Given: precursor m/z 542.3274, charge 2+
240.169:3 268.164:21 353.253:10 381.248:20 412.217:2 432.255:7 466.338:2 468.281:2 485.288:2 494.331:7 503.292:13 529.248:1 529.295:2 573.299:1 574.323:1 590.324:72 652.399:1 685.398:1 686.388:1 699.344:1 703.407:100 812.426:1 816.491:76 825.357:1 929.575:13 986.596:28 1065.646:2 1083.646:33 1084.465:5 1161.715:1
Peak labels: 432.26 [y4], 503.29 [y5], 590.32 [y6], 703.41 [y7], 816.49 [y8], 929.58 [y9], 986.60 [y10], 268.16 [b3], 381.25 [b4], 494.33 [b5], 652.40 [b7], 573.30 [y6-NH3], 685.40 [y7-H2O], 240.17 [a3], 353.25 [a4], 466.34 [a5], 1083.65 [precursor]
Match: PGIIISASAVR
Estimated confidence: 99%
Alternatives: -
Elemental formula: C48H86N14O14; Calculated monoisotopic mass: 1082.6448 Da; Precursor mass error: -4.2 ppm; Explained intensity: 95%; Bonds covered: 7 of 10; From protein: DNA replication licensing factor MCM5 (Mcm5, P49718); Protein positions: 152-162; Order not shown by the fragments: S8-R11

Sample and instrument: Organism of origin: Mus musculus. The sample: treatment: proximity-dependent biotinylation of Lima1 interactors; extract: anti-biotin antibody enrichment of biotinylated peptides. Proteolysis: trypsin. Acquisition was done on timsTOF Pro. Fragments with a clear isotope pattern were recalculated as singly charged ions.